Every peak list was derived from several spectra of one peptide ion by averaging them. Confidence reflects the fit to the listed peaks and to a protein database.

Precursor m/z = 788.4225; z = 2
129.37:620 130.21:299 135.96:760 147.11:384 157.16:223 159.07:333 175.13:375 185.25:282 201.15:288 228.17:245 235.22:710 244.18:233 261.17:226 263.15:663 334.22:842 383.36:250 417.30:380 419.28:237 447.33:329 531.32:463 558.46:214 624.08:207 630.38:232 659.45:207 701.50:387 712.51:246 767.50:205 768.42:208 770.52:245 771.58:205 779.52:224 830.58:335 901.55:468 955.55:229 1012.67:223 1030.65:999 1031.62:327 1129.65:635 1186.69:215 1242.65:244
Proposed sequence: VYALVEAEAVNGVNK - 0.99
PTMs: none; Elemental formula: C70H114N18O23; Intensity explained: 63%; Order not fixed by the main ion series: V1-Y2, G12-V13
Peak assignments: 147.11 -> y1 +K; 261.17 -> y2 +N; 417.30 -> y4 +GV; 531.32 -> y5 +N; 630.38 -> y6 +V; 701.50 -> y7 +A; 830.58 -> y8 +E; 901.55 -> y9 +A; 1030.65 -> y10 +E; 1129.65 -> y11 +V; 1242.65 -> y12 +L; 263.15 -> b2 +VY; 334.22 -> b3 +A; 447.33 -> b4 +L; 244.18 -> y2-NH3; 235.22 -> a2; 419.28 -> a4; 779.52 -> parent-H2O++; 135.96 -> imm Y; 1031.62 -> y10 isotope

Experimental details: The sample is from Zea mays. The peptide ions were fragmented by HCD. Fragment tolerance: 0.5 m/z.